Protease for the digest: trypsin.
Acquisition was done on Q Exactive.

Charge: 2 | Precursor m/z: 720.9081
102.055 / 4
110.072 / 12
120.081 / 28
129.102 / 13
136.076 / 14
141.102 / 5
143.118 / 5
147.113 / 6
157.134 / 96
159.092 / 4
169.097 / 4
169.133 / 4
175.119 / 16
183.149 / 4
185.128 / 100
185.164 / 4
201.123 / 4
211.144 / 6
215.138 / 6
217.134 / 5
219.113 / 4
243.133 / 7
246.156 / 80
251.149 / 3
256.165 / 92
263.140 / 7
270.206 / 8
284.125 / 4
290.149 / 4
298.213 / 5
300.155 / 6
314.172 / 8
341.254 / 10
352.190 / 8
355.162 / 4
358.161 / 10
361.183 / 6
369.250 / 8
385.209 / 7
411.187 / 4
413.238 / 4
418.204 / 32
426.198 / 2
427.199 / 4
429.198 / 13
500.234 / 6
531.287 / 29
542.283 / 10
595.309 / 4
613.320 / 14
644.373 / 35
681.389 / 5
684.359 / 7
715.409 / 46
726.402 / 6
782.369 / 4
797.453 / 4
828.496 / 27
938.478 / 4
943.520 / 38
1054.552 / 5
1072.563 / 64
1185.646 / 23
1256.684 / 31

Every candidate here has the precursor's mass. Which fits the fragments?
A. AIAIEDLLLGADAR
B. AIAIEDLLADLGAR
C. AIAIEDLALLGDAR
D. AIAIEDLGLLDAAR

It is C, AIAIEDLALLGDAR. b and y ions that find a matching peak: 14 for A, 14 for B, 17 for C and 13 for D.

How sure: 0.99
Explained peaks: 102.055 imm(E); 157.134 a2; 175.119 y1; 185.128 b2; 215.138 int(IE-CO); 243.133 int(IE); 246.156 y2; 256.165 b3; 298.213 int(IAI); 300.155 int(DLA); 314.172 int(AIE); 341.254 a4; 358.161 int(IED); 361.183 y3; 369.250 b4; 413.238 int(DLAL); 418.204 y4; 429.198 int(AIED); 531.287 y5; 595.309 b6-H2O; 613.320 b6; 644.373 y6; 715.409 y7; 726.402 b7; 828.496 y8; 943.520 y9; 1054.552 y10-H2O; 1072.563 y10; 1185.646 y11; 1256.684 y12